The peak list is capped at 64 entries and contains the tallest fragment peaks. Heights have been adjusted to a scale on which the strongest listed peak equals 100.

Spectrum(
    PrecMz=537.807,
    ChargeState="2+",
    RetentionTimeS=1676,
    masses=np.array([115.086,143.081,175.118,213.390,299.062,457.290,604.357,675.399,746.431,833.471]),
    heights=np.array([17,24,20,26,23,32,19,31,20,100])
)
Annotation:
- 175.118: y1+
- 457.290: y4+
- 604.357: y5+
- 675.399: y6+
- 746.431: y7+
- 833.471: y8+
- 143.081: b2+
- 115.086: a2+
Top hit: AAVSAAFPGKR, 99%
Elemental formula: C48H79N15O13; Theoretical neutral mass: 1073.5982 Da; Matched intensity: 84%; Bond coverage: 7 of 10; Neutral mass: 1073.599 Da

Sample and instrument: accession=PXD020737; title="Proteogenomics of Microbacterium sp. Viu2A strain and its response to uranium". Sampled organism(s): Microbacterium sp. Sample details: strain: Viu2A. For digestion, trypsin was used. These spectra were measured on Q Exactive HF.